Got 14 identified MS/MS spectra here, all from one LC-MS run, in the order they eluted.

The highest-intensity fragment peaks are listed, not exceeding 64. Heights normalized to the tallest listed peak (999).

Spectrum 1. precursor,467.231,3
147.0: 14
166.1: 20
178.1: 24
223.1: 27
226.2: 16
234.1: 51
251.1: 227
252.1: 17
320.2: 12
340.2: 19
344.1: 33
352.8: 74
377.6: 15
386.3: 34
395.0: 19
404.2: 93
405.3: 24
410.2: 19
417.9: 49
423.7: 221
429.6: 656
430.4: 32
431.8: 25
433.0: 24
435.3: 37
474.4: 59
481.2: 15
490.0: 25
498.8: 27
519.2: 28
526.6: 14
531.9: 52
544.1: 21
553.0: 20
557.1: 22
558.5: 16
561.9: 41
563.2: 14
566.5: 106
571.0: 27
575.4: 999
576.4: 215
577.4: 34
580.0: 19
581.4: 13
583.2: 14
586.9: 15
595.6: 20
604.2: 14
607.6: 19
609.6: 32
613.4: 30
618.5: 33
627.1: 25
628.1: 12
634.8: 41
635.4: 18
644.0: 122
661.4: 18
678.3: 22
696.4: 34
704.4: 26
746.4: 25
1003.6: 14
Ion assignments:
* 404.2 = y4
* 519.2 = y5
* 704.4 = y7
* 352.8 = y7^2
* 474.4 = y9^2
* 531.9 = y10^2
* 575.4 = y11^2
* 644.0 = y12^2
* 429.6 = y12^3
* 251.1 = b2
* 696.4 = b6
* 498.8 = b9^2
* 566.5 = y11-H2O^2
* 423.7 = y12-H2O^3
* 678.3 = b6-H2O
* 223.1 = a2
* 405.3 = y4 isotope
Ranking:
1. LHSDQDKGDGSLK (near certain)
Formula: C57H94N18O23 | Intensity explained: 68% | Protein: Cadherin 10 (Cdh10, F1LR98)

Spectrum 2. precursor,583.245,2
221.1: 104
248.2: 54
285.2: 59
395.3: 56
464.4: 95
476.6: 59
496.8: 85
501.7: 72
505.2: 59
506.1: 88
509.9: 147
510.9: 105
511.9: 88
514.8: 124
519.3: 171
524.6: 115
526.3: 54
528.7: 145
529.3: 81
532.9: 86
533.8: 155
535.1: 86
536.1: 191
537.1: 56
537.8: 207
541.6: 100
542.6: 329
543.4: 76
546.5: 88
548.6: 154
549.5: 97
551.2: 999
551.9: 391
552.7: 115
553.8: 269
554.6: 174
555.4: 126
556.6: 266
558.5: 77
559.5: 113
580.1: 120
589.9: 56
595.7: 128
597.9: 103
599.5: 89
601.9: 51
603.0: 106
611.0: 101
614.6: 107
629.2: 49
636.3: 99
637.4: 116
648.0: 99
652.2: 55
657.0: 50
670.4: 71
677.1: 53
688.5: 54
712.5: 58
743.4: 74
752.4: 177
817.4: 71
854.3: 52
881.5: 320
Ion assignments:
* 248.2 = y2
* 395.3 = y3
* 637.4 = y5
* 752.4 = y6
* 881.5 = y7
* 509.9 = y8^2
* 285.2 = b2
* 529.3 = b4
* 743.4 = a6
Ranking:
1. M[Oxidation]HEDIEM[Oxidation]TK (very likely)
Formula: C46H76N12O19S2 | Intensity explained: 13%

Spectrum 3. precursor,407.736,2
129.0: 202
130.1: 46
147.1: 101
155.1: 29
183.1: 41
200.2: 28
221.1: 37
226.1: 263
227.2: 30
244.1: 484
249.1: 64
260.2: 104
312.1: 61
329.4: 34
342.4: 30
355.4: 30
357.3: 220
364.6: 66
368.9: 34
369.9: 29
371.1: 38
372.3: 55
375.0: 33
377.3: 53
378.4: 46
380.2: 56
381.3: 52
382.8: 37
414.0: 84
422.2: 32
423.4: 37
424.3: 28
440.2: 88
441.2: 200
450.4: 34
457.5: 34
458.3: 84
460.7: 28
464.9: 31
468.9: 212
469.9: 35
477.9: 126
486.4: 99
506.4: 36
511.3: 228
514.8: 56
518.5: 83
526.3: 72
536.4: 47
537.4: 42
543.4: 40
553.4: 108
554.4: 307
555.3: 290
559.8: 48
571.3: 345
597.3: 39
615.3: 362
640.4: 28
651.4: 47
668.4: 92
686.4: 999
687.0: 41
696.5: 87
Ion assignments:
* 147.1 = y1
* 244.1 = y2
* 357.3 = y3
* 486.4 = y4
* 615.3 = y5
* 686.4 = y6
* 200.2 = b2
* 458.3 = b4
* 571.3 = b5
* 668.4 = b6
* 129.0 = y1-H2O
* 226.1 = y2-H2O
* 597.3 = y5-H2O
* 183.1 = b2-NH3
* 312.1 = b3-NH3
* 440.2 = b4-H2O
* 441.2 = b4-NH3
* 553.4 = b5-H2O
* 651.4 = b6-NH3
* 640.4 = a6
Ranking:
1. KAEEIPK (near certain)
Formula: C36H63N9O12 | Intensity explained: 57%

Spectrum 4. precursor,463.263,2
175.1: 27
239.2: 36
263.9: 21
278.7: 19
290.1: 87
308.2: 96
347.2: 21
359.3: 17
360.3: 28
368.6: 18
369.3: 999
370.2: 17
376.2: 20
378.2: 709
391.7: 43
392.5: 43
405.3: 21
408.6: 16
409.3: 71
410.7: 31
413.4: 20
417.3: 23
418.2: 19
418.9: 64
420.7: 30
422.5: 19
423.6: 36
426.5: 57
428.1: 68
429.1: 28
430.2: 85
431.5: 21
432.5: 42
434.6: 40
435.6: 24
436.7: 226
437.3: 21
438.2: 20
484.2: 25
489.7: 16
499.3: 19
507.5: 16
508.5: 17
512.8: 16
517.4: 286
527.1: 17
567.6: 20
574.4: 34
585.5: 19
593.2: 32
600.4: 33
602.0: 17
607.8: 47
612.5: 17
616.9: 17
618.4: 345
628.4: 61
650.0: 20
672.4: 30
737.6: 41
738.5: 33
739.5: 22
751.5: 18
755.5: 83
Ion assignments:
* 175.1 = y1
* 517.4 = y5
* 618.4 = y6
* 755.5 = y7
* 378.2 = y7^2
* 308.2 = b3
* 409.3 = b4
* 600.4 = y6-H2O
* 369.3 = y7-H2O^2
* 290.1 = b3-H2O
Ranking:
1. AVHTGTAIR (near certain)
Formula: C39H68N14O12 | Intensity explained: 61% | Protein: Glutamate receptor 4 (Gria4, P19493)

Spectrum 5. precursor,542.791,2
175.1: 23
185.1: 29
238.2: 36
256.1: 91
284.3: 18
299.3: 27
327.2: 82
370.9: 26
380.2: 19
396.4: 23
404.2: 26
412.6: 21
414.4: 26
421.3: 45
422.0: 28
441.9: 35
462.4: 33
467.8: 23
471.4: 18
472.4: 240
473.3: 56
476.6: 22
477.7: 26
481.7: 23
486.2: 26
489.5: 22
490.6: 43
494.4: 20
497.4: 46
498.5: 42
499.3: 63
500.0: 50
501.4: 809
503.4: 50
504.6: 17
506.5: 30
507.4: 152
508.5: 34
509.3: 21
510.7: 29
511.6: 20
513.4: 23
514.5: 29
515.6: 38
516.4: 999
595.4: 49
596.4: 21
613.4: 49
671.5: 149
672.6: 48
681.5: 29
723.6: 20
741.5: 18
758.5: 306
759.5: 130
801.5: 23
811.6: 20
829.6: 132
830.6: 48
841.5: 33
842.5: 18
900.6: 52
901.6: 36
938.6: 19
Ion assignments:
* 175.1 = y1
* 472.4 = y4
* 671.5 = y6
* 758.5 = y7
* 829.6 = y8
* 900.6 = y9
* 499.3 = y10^2
* 185.1 = b2
* 256.1 = b3
* 327.2 = b4
* 414.4 = b5
* 613.4 = b7
* 238.2 = b3-H2O
* 595.4 = b7-H2O
* 299.3 = a4
* 473.3 = y4 isotope
* 672.6 = y6 isotope
* 759.5 = y7 isotope
* 830.6 = y8 isotope
* 901.6 = y9 isotope
Ranking:
1. SPAASQAPVTR (near certain)
Formula: C45H77N15O16 | Intensity explained: 35% | Protein: 3',5'-cyclic-AMP phosphodiesterase 4B (Pde4b, P14646)

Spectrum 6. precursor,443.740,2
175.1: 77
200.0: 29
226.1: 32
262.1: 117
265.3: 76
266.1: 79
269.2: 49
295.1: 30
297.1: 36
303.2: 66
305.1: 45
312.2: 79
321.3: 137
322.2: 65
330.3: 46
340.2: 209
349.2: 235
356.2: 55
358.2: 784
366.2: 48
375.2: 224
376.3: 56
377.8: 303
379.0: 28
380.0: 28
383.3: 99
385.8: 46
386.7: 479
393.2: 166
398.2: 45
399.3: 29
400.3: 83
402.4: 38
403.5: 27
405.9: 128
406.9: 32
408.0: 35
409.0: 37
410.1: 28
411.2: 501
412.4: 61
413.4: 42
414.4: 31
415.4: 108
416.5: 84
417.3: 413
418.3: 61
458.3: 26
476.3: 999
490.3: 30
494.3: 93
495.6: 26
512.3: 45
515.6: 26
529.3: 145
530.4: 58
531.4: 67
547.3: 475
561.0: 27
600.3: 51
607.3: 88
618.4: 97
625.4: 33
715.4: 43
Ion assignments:
* 175.1 = y1
* 262.1 = y2
* 375.2 = y3
* 476.3 = y4
* 547.3 = y5
* 618.4 = y6
* 715.4 = y7
* 386.7 = y8^2
* 415.4 = y9^2
* 269.2 = b4
* 340.2 = b5
* 411.2 = b6
* 512.3 = b7
* 625.4 = b8
* 458.3 = y4-H2O
* 529.3 = y5-H2O
* 600.3 = y6-H2O
* 349.2 = y7-H2O^2
* 393.2 = b6-H2O
* 494.3 = b7-H2O
* 607.3 = b8-H2O
* 383.3 = a6
* 358.2 = y7^2 or y3-NH3
* 376.3 = y3 isotope
* 412.4 = b6 isotope
Ranking:
1. GGGPAATLSR (near certain)
Formula: C36H63N13O13 | Intensity explained: 67%

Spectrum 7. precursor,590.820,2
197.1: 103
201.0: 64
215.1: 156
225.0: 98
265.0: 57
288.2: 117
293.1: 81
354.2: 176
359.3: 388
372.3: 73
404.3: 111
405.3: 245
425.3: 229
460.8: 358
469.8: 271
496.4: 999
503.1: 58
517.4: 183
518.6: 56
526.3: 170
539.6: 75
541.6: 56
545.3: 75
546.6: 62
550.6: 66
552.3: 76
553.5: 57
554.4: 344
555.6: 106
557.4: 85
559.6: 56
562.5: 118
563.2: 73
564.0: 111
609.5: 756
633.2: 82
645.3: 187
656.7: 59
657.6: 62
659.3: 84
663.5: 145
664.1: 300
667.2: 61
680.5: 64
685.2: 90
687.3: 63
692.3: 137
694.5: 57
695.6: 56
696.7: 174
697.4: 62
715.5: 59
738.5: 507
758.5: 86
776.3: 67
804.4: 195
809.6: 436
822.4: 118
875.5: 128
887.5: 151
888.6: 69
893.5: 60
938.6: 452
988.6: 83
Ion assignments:
* 288.2 = y2
* 359.3 = y3
* 496.4 = y4
* 609.5 = y5
* 738.5 = y6
* 809.6 = y7
* 405.3 = y7^2
* 938.6 = y8
* 469.8 = y8^2
* 526.3 = y9^2
* 372.3 = b3
* 822.4 = b7
* 893.5 = b8
* 460.8 = y8-H2O^2
* 354.2 = b3-H2O
* 425.3 = b4-H2O
* 554.4 = b5-H2O
* 804.4 = b7-H2O
* 875.5 = b8-H2O
* 988.6 = b9-H2O
* 215.1 = a2
Ranking:
1. EIEAEIHALR (near certain)
Formula: C51H85N15O17 | Intensity explained: 61% | Protein: Neurofilament medium polypeptide (Nefm, P12839)

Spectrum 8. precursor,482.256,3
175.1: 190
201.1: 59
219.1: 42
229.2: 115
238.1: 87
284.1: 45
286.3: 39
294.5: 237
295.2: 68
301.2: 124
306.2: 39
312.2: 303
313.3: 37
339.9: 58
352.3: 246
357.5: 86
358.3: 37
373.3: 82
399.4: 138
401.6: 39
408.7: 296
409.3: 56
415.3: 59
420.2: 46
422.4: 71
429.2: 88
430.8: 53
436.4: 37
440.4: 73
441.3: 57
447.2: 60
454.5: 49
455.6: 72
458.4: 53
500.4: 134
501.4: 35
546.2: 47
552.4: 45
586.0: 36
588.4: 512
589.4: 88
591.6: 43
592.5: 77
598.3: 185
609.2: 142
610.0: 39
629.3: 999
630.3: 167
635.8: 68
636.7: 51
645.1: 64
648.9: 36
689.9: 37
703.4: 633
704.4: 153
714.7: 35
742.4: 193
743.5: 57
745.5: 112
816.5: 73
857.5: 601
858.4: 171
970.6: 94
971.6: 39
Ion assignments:
* 175.1 = y1
* 312.2 = y2
* 238.1 = y3^2
* 588.4 = y4
* 703.4 = y5
* 352.3 = y5^2
* 816.5 = y6
* 408.7 = y6^2
* 399.4 = b3
* 500.4 = b4
* 629.3 = b5
* 742.4 = b6
* 857.5 = b7
* 429.2 = b7^2
* 970.6 = b8
* 501.4 = b4 isotope
* 589.4 = y4 isotope
* 630.3 = b5 isotope
* 704.4 = y5 isotope
* 743.5 = b6 isotope
* 858.4 = b7 isotope
* 971.6 = b8 isotope
Ranking:
1. RELTELDIYHR (near certain)
Formula: C63H101N19O20 | Intensity explained: 65%

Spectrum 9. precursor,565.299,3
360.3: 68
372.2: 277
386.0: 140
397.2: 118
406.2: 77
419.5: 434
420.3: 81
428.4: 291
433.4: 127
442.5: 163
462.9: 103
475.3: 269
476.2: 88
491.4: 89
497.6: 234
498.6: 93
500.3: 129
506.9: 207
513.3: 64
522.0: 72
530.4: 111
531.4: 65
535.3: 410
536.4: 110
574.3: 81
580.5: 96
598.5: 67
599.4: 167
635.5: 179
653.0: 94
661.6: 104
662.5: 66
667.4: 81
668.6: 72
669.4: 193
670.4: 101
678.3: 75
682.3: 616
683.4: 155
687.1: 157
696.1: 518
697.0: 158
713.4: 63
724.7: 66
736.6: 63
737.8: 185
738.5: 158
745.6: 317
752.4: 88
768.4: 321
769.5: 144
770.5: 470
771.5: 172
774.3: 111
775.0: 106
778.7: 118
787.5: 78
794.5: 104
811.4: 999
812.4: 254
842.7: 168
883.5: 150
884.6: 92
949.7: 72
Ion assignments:
* 372.2 = y3
* 535.3 = y4
* 682.3 = y5
* 811.4 = y6
* 406.2 = y6^2
* 462.9 = y7^2
* 491.4 = y8^2
* 500.3 = b4
* 599.4 = b5
* 713.4 = b6
* 770.5 = b7
* 386.0 = b7^2
* 883.5 = b8
* 442.5 = b8^2
* 506.9 = b9^2
* 580.5 = b10^2
* 752.4 = b7-H2O
* 433.4 = b8-H2O^2
* 536.4 = y4 isotope
* 683.4 = y5 isotope
* 771.5 = b7 isotope
* 812.4 = y6 isotope
* 884.6 = b8 isotope
Ranking:
1. KELEVNGIEFYPQK (near certain)
Formula: C78H120N18O24 | Intensity explained: 46%

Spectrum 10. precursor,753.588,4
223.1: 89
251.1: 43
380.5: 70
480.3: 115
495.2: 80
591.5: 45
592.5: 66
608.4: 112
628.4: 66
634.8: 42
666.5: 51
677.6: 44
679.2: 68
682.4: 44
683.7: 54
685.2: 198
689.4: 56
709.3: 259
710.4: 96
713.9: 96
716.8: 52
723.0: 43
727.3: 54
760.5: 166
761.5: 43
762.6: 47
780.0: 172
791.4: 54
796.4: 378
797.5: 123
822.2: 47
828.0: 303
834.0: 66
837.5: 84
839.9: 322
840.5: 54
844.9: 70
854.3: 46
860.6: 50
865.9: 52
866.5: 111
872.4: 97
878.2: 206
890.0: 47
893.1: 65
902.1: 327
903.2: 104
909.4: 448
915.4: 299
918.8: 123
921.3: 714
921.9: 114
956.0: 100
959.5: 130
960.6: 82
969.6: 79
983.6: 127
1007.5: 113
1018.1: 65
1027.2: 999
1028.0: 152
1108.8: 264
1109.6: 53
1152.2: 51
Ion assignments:
* 480.3 = y4
* 608.4 = y5
* 709.3 = y6
* 796.4 = y7
* 959.5 = y8
* 878.2 = y23^3
* 921.3 = y24^3
* 251.1 = b2
* 495.2 = b4
* 791.4 = b13^2
* 839.9 = b14^2
* 918.8 = b16^2
* 1027.2 = b18^2
* 685.2 = b18^3
* 1108.8 = b19^2
* 956.0 = b25^3
* 909.4 = b8-H2O
* 866.5 = b15-H2O^2
* 223.1 = a2
* 727.3 = a6
* 710.4 = y6 isotope
* 797.5 = y7 isotope
* 960.6 = y8 isotope
Ranking:
1. SYEDPYGDDRVHFPASTDYSTQYGLK (near certain)
Formula: C134H187N33O47 | Intensity explained: 58%

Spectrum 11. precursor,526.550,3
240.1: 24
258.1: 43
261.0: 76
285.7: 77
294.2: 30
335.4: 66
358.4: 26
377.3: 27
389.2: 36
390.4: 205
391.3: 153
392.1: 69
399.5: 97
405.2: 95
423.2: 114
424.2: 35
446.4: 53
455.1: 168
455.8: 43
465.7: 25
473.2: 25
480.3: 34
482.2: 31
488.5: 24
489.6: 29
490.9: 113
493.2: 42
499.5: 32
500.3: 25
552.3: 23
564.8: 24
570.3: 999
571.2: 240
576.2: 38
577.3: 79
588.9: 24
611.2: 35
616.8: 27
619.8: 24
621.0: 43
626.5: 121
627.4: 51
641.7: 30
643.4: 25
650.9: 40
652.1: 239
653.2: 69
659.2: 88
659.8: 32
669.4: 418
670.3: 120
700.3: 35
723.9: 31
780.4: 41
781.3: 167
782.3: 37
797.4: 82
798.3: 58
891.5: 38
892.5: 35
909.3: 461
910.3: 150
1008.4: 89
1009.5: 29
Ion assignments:
* 294.2 = y2
* 423.2 = y3
* 570.3 = y4
* 669.4 = y5
* 797.4 = y6
* 399.5 = y6^2
* 659.2 = y10^2
* 723.9 = y11^2
* 261.0 = b2
* 652.1 = b5
* 781.3 = b6
* 909.3 = b7
* 1008.4 = b8
* 405.2 = y3-H2O
* 390.4 = y6-H2O^2
* 424.2 = y3 isotope
* 571.2 = y4 isotope
* 653.2 = b5 isotope
* 670.3 = y5 isotope
* 782.3 = b6 isotope
* 910.3 = b7 isotope
* 1009.5 = b8 isotope
Ranking:
1. MEMEMEQVFEM[Oxidation]K (near certain)
Formula: C65H104N14O23S4 | Intensity explained: 66%

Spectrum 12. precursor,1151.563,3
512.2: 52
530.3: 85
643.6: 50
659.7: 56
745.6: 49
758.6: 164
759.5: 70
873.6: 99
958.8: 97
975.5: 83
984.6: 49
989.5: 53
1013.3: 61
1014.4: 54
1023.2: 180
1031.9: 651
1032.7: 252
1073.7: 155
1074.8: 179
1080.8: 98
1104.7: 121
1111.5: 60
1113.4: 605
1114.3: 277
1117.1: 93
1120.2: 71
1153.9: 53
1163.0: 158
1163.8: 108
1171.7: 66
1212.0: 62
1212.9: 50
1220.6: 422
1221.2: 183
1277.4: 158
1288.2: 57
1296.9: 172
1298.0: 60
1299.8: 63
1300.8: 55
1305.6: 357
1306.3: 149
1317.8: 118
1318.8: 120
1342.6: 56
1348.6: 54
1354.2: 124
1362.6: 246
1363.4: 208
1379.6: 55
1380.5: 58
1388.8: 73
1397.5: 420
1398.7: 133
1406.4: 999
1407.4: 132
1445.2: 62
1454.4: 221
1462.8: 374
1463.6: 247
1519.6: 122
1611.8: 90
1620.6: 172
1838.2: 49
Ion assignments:
* 758.6 = y6
* 1073.7 = y9
* 1317.8 = y11
* 1031.9 = y17^2
* 1113.4 = y18^2
* 1163.0 = y19^2
* 1305.6 = y22^2
* 1362.6 = y23^2
* 975.5 = y25^3
* 530.3 = b5
* 643.6 = b6
* 984.6 = y8-H2O
* 512.2 = b5-H2O
* 1111.5 = b11-H2O
* 759.5 = y6 isotope
* 1318.8 = y11 isotope
Ranking:
1. ITSDLLSNGIDVYPQKEFDEDAEDRLVNEK (very likely)
Formula: C149H234N38O56 | Intensity explained: 30%

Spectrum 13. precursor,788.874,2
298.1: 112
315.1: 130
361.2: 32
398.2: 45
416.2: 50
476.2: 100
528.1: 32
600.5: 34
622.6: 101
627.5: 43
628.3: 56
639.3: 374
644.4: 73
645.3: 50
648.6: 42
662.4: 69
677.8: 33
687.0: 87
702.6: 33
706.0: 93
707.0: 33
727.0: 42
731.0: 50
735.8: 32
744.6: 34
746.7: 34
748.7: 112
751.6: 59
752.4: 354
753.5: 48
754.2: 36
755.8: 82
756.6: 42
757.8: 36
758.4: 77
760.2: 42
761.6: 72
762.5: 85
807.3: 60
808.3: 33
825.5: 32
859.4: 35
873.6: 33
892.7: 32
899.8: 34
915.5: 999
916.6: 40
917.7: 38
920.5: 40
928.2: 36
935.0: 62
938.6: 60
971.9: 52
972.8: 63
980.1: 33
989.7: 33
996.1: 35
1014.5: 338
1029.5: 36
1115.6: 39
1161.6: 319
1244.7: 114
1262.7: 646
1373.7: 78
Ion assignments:
* 361.2 = y3
* 476.2 = y4
* 639.3 = y5
* 752.4 = y6
* 915.5 = y7
* 1014.5 = y8
* 1161.6 = y9
* 1262.7 = y10
* 315.1 = b2
* 416.2 = b3
* 662.4 = b5
* 825.5 = b6
* 938.6 = b7
* 1244.7 = y10-H2O
* 1373.7 = y11-NH3
* 687.0 = y11-H2O^2
* 298.1 = b2-NH3
* 398.2 = b3-H2O
* 644.4 = b5-H2O
* 920.5 = b7-H2O
* 753.5 = y6 isotope
* 916.6 = y7 isotope
Ranking:
1. WQTFVYIYDADR (near certain)
Formula: C75H101N17O21 | Intensity explained: 67% | Protein: Glutamate receptor 1 (Gria1, P19490)

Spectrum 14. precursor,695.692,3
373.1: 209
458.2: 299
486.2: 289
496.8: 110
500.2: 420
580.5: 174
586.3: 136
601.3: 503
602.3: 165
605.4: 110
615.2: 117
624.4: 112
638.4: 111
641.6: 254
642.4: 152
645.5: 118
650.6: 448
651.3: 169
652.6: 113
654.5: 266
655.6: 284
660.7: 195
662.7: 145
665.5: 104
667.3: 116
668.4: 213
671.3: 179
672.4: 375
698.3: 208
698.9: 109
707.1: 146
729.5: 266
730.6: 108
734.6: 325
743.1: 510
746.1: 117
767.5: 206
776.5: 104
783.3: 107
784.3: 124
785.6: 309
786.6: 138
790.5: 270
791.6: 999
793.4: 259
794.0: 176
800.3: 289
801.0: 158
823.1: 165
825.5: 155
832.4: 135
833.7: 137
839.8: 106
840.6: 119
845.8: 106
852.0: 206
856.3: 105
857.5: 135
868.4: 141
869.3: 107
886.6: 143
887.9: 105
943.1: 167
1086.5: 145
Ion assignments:
* 500.2 = y4
* 601.3 = y5
* 672.4 = y6
* 785.6 = y7
* 886.6 = y8
* 800.3 = y15^2
* 373.1 = b3
* 486.2 = b4
* 671.3 = b6
* 1086.5 = b10
* 743.1 = b14^2
* 793.4 = b15^2
* 791.6 = y15-H2O^2
* 458.2 = a4
* 650.6 = y12^2 or b12^2
* 602.3 = y5 isotope
* 786.6 = y7 isotope
Ranking:
1. [Gln->pyro-Glu]-QFNINADDGKITLATPLDR (near certain)
Formula: C91H145N25O31 | Intensity explained: 44% | Protein: Cadherin-8 (Cdh8, O54800)

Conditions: The sample analysed here came from Rattus norvegicus. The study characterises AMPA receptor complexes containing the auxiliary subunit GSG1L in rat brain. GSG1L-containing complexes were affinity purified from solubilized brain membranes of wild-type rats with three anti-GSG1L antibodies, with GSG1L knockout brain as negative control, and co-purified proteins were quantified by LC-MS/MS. Affinity purification from solubilized rat brain membranes; SDS-PAGE, silver stain, lanes cut in two, in-gel trypsin digestion; nano-LC C18 reversed phase, Orbitrap Elite, positive ESI, CID top-10 data-dependent acquisition. The sample: material: brain membranes; extract: affinity purified protein complexes, in-gel tryptic digest. The proteins underwent trypsin digestion. What were the spectra measured on? LTQ Orbitrap Elite. MS2 resolution: low (0.5 m/z tolerance).